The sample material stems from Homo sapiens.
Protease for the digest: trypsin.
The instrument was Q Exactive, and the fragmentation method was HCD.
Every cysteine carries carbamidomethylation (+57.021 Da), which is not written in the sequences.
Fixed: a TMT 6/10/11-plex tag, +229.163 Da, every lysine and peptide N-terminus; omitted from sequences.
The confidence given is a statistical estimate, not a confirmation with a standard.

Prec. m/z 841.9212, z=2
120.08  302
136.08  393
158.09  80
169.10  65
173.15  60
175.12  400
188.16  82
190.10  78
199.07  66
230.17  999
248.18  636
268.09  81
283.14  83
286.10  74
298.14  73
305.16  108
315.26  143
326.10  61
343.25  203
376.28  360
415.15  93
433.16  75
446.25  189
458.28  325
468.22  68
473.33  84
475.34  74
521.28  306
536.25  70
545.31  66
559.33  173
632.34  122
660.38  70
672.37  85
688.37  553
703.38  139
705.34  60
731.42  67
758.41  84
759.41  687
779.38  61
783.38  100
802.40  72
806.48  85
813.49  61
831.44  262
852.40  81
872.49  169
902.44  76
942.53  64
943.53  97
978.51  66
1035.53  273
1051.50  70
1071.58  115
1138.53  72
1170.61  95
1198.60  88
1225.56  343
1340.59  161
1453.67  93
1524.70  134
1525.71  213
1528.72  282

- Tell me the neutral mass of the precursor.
  Subtract 1.00728 from the m/z and multiply the result by 2: 1681.828 Da.

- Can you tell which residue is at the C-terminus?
  Arginine [R].

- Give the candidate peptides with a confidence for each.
  LDSSAQFGYYFR (prob. 99%)

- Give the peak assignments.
  imm(F) = 120.08; imm(Y) = 136.08; y1-NH3 = 158.09; y1 = 175.12; cleaved tag = 230.17; y2-NH3 = 305.16; a1 = 315.26; b1 = 343.25; b2 = 458.28; y3-NH3 = 468.22; b3 = 545.31; b4 = 632.34; b5 = 703.38; y5 = 705.34; b6 = 831.44; y6 = 852.40; b7 = 978.51; b8 = 1035.53; y8 = 1051.50; y9 = 1138.53; b9 = 1198.60; y10 = 1225.56; y11 = 1340.59

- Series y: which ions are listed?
  y1, y5, y6, y8, y9, y10 and y11.

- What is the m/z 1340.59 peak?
  m/z 1340.59 = y11; the last 11 residues (DSSAQFGYYFR), charge 1+.

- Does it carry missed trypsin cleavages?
  No, none.